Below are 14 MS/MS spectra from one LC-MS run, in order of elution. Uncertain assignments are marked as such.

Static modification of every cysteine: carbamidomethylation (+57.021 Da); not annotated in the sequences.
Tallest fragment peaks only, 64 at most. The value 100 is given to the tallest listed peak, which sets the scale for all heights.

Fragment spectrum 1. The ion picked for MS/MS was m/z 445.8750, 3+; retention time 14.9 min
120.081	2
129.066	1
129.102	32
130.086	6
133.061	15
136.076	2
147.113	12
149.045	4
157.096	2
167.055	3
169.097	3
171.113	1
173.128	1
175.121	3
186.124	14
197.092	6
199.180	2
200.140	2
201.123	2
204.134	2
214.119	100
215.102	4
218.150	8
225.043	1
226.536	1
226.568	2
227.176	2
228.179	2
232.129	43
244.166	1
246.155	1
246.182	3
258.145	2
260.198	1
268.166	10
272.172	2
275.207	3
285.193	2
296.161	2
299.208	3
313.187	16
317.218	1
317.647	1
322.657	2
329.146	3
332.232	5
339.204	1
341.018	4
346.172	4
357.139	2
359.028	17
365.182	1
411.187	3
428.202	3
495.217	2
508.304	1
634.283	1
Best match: HIHM(ox)HTTDAEK [60%]
Assigned peaks:
- 129.10: y1-H2O
- 130.09: y1-NH3
- 147.11: y1
- 258.15: y2-H2O
- 495.22: b8^2

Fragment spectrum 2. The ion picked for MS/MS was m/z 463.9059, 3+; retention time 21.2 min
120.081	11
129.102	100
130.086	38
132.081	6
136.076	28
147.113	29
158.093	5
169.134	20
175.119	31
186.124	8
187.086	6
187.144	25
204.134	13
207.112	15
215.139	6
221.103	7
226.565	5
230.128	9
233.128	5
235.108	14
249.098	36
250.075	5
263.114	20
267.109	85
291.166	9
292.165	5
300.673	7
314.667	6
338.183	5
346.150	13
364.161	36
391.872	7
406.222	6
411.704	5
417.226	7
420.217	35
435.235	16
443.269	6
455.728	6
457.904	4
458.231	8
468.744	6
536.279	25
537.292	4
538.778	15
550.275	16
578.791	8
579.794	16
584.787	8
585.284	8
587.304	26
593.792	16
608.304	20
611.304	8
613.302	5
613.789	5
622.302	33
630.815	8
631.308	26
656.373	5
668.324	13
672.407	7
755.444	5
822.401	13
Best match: RWREPNPYSGK [99%]
Error: +0.7 ppm; Bond coverage: 6 of 10; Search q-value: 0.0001; Order taken from the database: R1-E4, P5-N6
Assigned peaks:
- 129.10: y1-H2O
- 130.09: y1-NH3
- 136.08: imm. Y
- 147.11: y1
- 186.12: y2-H2O
- 204.13: y2
- 291.17: y3
- 314.67: b4^2
- 411.70: b6-NH3^2
- 420.22: b6^2
- 457.90: precursor-H2O^3
- 458.23: precursor-NH3^3
- 468.74: b7^2
- 550.28: b8^2
- 584.79: b9-H2O^2
- 585.28: b9-NH3^2
- 593.79: b9^2
- 608.30: y10-H2O^2
- 611.30: b4-NH3
- 613.30: b10-H2O^2
- 613.79: b10-NH3^2
- 622.30: b10^2
- 822.40: b6-NH3

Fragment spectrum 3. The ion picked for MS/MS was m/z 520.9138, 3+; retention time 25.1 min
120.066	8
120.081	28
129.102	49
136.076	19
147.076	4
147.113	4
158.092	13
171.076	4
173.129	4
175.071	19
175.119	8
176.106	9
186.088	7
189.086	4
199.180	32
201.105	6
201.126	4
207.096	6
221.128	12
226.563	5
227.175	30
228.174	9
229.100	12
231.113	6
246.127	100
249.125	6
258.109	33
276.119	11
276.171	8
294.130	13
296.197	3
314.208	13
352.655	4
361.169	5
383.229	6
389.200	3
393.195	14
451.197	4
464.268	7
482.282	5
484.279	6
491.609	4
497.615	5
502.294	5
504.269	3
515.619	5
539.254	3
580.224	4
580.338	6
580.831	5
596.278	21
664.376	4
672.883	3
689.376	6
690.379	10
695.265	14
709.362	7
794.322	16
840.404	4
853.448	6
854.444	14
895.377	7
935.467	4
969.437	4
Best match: KYYHEMIGYNSR [90%]
Error: +0.3 ppm; Bond coverage: 6 of 11; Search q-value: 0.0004; Order taken from the database: K1-H4, Y9-S11
Assigned peaks:
- 136.08: imm. Y
- 158.09: y1-NH3
- 175.12: y1
- 352.66: b5-NH3^2
- 361.17: b5^2
- 539.25: y4
- 596.28: y5
- 709.36: y6
- 840.40: y7
- 969.44: y8

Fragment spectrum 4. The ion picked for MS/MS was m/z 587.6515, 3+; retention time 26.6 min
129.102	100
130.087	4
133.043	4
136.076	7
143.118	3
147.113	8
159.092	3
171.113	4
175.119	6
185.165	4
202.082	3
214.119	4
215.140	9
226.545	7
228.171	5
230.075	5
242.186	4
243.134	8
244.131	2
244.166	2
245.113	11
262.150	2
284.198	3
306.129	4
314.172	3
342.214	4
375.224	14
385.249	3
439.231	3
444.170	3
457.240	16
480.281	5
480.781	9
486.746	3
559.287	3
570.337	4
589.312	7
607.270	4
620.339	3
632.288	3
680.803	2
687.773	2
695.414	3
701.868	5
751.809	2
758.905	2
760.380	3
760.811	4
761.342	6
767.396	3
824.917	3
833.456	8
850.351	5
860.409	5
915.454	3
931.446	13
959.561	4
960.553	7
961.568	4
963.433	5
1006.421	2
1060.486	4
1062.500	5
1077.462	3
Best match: IKESLKVINESEESR [90%]
Error: +0.6 ppm; Bond coverage: 7 of 14; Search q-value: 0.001; Order taken from the database: I1-K2, E3-K6, N9-E10, S11-E13
Assigned peaks:
- 175.12: y1
- 242.19: b2
- 262.15: y2
- 607.27: y5
- 760.38: y13^2
- 850.35: y7
- 963.43: y8
- 1062.50: y9

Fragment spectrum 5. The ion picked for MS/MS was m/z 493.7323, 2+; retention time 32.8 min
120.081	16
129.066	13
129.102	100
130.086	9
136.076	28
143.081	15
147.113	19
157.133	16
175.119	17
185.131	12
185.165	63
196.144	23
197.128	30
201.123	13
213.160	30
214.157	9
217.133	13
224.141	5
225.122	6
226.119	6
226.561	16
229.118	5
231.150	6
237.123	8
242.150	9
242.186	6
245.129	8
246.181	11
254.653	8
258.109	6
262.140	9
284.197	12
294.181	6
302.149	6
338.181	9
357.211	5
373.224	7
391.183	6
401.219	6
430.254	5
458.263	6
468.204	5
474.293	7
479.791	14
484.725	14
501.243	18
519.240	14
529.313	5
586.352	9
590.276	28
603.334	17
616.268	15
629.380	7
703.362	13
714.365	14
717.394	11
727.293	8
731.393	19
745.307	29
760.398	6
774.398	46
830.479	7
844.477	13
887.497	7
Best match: QIEDYYR [99%]
Error: -0.5 ppm; Bond coverage: 5 of 6; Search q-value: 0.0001; Order taken from the database: Q1-I2
Assigned peaks:
- 136.08: imm. Y
- 175.12: y1
- 214.16: a2
- 224.14: b2-H2O
- 225.12: b2-NH3
- 242.15: b2
- 338.18: y2
- 468.20: b4-H2O
- 484.73: precursor-H2O^2
- 501.24: y3
- 616.27: y4
- 727.29: y5-H2O
- 745.31: y5
Likely co-fragmented peptide: VIAIAGAEDK (2+, m/z 493.78): y1 147.11, b2 213.16, y2 262.14, b3 284.20, y3 391.18, y5 519.24, y6 590.28, y7 703.36, y8 774.40

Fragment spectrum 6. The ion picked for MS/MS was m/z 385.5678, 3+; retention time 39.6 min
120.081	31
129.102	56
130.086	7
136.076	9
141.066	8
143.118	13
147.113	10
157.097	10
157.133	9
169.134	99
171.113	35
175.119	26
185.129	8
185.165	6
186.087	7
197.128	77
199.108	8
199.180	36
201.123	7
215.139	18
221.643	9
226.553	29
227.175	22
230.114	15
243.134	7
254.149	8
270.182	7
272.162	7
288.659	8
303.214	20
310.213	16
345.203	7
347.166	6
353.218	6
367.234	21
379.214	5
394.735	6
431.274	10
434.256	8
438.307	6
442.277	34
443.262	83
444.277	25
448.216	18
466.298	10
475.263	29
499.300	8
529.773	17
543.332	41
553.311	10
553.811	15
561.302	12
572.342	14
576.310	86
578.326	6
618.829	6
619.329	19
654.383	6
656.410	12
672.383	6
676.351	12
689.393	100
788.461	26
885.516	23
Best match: IGVPVITGDRK [99%]
Error: -0.3 ppm; Bond coverage: 8 of 10; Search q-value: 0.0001; Order taken from the database: I1-G2, G8-D9
Assigned peaks:
- 129.10: y1-H2O
- 130.09: y1-NH3
- 143.12: a2
- 147.11: y1
- 171.11: b2
- 254.15: internal GVP
- 270.18: b3
- 272.16: internal ITG
- 288.66: y5^2
- 303.21: y2
- 310.21: internal PVI
- 345.20: y6^2
- 353.22: internal GVPV
- 367.23: b4
- 394.74: y7^2
- 434.26: y8-H2O^2
- 438.31: a5
- 443.26: y8^2
- 466.30: b5
- 475.26: y4
- 576.31: y5
- 689.39: y6
- 788.46: y7
- 885.52: y8

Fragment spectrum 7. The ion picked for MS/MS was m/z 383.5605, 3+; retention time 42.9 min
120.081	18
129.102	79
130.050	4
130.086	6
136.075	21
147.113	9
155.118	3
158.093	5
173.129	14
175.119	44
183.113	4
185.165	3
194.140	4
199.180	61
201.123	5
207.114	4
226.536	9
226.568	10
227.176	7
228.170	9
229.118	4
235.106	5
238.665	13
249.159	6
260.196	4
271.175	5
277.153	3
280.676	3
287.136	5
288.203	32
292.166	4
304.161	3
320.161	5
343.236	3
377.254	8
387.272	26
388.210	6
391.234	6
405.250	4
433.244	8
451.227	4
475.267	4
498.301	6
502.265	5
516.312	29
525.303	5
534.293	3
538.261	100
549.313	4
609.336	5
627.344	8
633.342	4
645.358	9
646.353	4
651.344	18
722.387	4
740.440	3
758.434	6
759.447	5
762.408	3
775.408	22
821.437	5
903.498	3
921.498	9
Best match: VKYIEEVIR [99%]
Error: -0.4 ppm; Bond coverage: 8 of 8; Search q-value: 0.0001; Order taken from the database: none
Assigned peaks:
- 136.08: imm. Y
- 158.09: y1-NH3
- 175.12: y1
- 194.14: y3^2
- 228.17: b2
- 271.18: y2-NH3
- 288.20: y2
- 387.27: y3
- 391.23: b3
- 405.25: internal KYI
- 498.30: y4-H2O
- 516.31: y4
- 525.30: y8^2
- 534.29: internal KYIE
- 627.34: y5-H2O
- 645.36: y5
- 758.43: y6
- 762.41: b6
- 903.50: y7-H2O
- 921.50: y7

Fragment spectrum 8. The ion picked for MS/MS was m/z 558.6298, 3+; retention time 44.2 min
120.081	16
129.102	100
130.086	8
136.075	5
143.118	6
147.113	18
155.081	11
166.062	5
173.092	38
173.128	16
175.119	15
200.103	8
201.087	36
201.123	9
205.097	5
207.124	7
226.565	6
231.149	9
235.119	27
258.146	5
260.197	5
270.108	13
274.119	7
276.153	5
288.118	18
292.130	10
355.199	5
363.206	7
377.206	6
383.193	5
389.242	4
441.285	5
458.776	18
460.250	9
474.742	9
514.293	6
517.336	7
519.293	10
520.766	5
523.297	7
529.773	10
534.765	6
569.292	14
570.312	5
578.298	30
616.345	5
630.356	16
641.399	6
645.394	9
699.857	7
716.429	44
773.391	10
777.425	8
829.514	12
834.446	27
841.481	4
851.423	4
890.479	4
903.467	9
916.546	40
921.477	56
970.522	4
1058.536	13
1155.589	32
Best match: KFGSVPHSGFGLGVER [99%]
Error: -0.6 ppm; Bond coverage: 10 of 15; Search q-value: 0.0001; Order taken from the database: G3-V5, G11-L12, G13-E15
Assigned peaks:
- 120.08: imm. F
- 175.12: y1
- 274.12: internal FGS-H2O
- 292.13: internal FGS
- 377.21: b7^2
- 460.25: y4
- 519.29: b5
- 520.77: y10-H2O^2
- 529.77: y10^2
- 569.29: y11-H2O^2
- 578.30: y11^2
- 616.35: b6
- 630.36: y6
- 699.86: y14^2
- 773.39: y15^2
- 777.43: y7
- 834.45: y8
- 903.47: y9-H2O
- 921.48: y9
- 1058.54: y10
- 1155.59: y11

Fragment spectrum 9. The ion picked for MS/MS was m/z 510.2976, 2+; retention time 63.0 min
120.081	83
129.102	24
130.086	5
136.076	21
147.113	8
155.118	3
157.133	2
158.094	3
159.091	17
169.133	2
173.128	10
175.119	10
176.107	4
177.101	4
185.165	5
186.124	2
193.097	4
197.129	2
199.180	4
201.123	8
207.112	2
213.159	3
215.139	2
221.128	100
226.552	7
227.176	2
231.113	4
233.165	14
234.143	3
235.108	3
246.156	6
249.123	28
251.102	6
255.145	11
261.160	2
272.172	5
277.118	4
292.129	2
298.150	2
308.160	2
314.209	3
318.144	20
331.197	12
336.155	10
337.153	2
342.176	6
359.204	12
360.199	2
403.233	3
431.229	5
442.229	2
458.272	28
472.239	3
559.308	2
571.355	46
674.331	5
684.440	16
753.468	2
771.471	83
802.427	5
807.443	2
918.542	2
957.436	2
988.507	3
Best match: TFSIIVSPR [99%]
Error: -0.5 ppm; Bond coverage: 8 of 8; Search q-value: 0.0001; Order taken from the database: none
Assigned peaks:
- 120.08: imm. F
- 158.09: y1-NH3
- 173.13: internal SI-CO
- 175.12: y1
- 185.17: internal IV-CO
- 199.18: internal II-CO
- 201.12: internal SI
- 207.11: internal FS-CO
- 213.16: internal IV
- 221.13: a2
- 227.18: internal II
- 231.11: b2-H2O
- 235.11: internal FS
- 249.12: b2
- 255.15: y2-NH3
- 272.17: y2
- 308.16: a3
- 314.21: internal SII
- 318.14: b3-H2O
- 336.16: b3
- 342.18: y3-NH3
- 359.20: y3
- 431.23: b4-H2O
- 458.27: y4
- 571.36: y5
- 684.44: y6
- 753.47: y7-H2O
- 771.47: y7
- 918.54: y8
Likely co-fragmented peptide: FIDYWKDVEPSK (3+, m/z 509.59): y1 147.11, y2 234.14, b2 261.16, y3 331.20, y5 559.31, y6 674.33, y7 802.43, y8 988.51

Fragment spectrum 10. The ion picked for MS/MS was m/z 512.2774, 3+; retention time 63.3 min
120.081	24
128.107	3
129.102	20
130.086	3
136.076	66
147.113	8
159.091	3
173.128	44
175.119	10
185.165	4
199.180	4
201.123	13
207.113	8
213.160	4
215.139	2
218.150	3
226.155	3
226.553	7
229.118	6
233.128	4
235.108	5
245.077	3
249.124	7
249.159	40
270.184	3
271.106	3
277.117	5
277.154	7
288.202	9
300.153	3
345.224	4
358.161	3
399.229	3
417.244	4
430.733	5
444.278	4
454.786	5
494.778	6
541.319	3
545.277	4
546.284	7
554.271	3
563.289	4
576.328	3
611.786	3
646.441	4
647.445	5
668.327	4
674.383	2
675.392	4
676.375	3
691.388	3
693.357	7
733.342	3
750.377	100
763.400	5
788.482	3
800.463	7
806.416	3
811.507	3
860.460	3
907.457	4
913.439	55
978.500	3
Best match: FELPKAEAIELM(ox)K [45%]
Assigned peaks:
- 120.08: imm. F
- 129.10: y1-H2O
- 130.09: y1-NH3
- 147.11: y1
- 249.12: a2
- 277.12: b2

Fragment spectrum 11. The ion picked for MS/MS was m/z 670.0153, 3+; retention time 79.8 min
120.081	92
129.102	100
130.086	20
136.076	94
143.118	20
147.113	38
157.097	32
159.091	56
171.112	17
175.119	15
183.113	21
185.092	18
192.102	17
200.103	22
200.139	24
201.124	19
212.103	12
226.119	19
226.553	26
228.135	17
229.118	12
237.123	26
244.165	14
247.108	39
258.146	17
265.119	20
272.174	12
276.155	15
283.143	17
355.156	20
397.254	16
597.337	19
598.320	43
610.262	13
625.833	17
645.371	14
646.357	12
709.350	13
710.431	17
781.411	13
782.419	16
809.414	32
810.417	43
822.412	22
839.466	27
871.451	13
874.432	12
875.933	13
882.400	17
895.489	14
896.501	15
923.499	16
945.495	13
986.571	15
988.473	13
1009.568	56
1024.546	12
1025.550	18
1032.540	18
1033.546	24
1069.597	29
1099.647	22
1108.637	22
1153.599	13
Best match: QAIDGDTAQVGIEIAEHLK [90%]
Error: -1.6 ppm; Bond coverage: 7 of 18; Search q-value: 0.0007; Order taken from the database: Q1-A2, I3-Q9, G11-I12, E13-I14, A15-E16, H17-L18
Assigned peaks:
- 129.10: y1-H2O
- 130.09: y1-NH3
- 147.11: y1
- 200.10: b2
- 397.25: y3
- 597.34: y5
- 645.37: y12-H2O^2
- 839.47: y7
- 882.40: b9-H2O
- 1009.57: y9
- 1108.64: y10

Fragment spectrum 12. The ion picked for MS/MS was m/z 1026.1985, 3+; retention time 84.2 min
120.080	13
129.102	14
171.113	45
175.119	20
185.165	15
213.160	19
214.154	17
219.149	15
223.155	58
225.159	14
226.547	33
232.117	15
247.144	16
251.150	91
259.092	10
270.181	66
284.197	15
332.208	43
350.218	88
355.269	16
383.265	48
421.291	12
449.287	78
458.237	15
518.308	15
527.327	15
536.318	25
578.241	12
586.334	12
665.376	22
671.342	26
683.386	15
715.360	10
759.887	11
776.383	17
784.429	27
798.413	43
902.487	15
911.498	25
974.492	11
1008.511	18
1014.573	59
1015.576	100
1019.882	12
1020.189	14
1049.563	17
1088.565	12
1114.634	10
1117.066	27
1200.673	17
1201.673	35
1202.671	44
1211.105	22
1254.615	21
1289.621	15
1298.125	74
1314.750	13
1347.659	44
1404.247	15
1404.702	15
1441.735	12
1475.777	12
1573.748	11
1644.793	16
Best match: VAVLVSSGMGGFLTLAEQNEVMKEKGPER [99%]
Error: +0.1 ppm; Bond coverage: 15 of 28; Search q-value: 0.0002; Order taken from the database: V1-A2, G8-M9, G11-L15, E17-V21, M22-K23, G26-E28
Assigned peaks:
- 120.08: imm. F
- 171.11: b2
- 175.12: y1
- 270.18: b3
- 284.20: internal AVL
- 355.27: a4
- 383.27: b4
- 458.24: y4
- 586.33: y5
- 715.36: y6
- 974.49: y8
- 1020.19: precursor-H2O^3
- 1088.57: y19^2
- 1117.07: y20^2
- 1211.11: y22^2
- 1254.62: y23^2
- 1289.62: y24-NH3^2
- 1298.13: y24^2
- 1347.66: y25^2
- 1573.75: y13
- 1644.79: y14

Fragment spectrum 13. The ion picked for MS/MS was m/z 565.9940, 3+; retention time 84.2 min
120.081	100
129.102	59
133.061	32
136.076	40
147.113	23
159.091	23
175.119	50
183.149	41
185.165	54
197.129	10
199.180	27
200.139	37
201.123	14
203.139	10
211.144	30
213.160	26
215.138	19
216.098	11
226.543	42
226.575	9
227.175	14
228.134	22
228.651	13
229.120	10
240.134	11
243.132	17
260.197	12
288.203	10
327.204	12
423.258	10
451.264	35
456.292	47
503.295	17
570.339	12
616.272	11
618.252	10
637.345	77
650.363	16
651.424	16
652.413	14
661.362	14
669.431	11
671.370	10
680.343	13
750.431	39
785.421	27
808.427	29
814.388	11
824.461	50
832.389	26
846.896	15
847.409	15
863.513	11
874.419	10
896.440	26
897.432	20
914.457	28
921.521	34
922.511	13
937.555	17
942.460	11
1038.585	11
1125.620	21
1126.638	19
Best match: QKLVSLLENTFYIK [99%]
Error: -0.3 ppm; Bond coverage: 8 of 13; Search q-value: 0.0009; Order taken from the database: Q1-L6
Assigned peaks:
- 120.08: b2-H2O^2
- 129.10: y1-H2O
- 136.08: imm. Y
- 147.11: y1
- 240.13: b2-NH3
- 260.20: y2
- 423.26: y3
- 570.34: y4
- 651.42: b6-H2O
- 652.41: b6-NH3
- 669.43: b6
- 671.37: y5
- 785.42: y6
- 896.44: y7-H2O
- 897.43: y7-NH3
- 914.46: y7
- 1126.64: b10
Likely co-fragmented peptide: LTKDGGMEIIWYLR (3+, m/z 565.64): y1 175.12, b2 215.14, y2 288.20, y3 451.26, y4 637.35, y5 750.43, b8 832.39, y6 863.51

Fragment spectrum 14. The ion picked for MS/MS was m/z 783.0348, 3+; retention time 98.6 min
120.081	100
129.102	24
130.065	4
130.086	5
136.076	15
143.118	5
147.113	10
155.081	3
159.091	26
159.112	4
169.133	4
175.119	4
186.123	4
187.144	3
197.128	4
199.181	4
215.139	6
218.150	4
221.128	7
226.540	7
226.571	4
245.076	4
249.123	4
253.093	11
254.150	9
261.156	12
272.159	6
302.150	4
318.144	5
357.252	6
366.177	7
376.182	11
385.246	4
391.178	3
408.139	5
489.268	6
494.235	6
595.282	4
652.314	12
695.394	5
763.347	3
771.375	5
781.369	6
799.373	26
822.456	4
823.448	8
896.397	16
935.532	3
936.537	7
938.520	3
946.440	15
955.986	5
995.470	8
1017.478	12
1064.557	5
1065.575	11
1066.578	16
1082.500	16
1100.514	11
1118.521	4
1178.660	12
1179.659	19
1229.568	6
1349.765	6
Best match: DHIQTGFFATFSVDEYIDNK [99%]
Error: +0.9 ppm; Bond coverage: 16 of 19; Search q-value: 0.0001; Order taken from the database: D1-H2, G6-F7, E15-Y16
Assigned peaks:
- 120.08: imm. F
- 129.10: y1-H2O
- 130.09: y1-NH3
- 136.08: imm. Y
- 147.11: y1
- 221.13: internal TF-CO
- 245.08: internal DE
- 249.12: internal TF
- 253.09: b2
- 261.16: y2
- 318.14: b6-NH3^2
- 366.18: b3
- 376.18: y3
- 408.14: internal DEY
- 489.27: y4
- 494.24: b4
- 595.28: b5
- 771.38: a7
- 781.37: y6
- 799.37: b7
- 896.40: y7
- 946.44: b8
- 995.47: y8
- 1017.48: b9
- 1082.50: y9
- 1100.51: b10-H2O
- 1118.52: b10
- 1229.57: y10

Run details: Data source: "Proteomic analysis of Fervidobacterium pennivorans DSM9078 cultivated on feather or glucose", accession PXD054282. Taxon: Fervidobacterium pennivorans DSM 9078. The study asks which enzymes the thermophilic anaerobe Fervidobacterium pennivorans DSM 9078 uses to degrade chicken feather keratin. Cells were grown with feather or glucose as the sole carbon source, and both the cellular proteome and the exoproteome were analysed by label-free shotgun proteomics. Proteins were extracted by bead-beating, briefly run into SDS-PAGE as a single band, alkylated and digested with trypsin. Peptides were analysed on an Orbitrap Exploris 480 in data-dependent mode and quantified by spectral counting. The enzyme used for digestion was trypsin. Spectra from Orbitrap Exploris 480.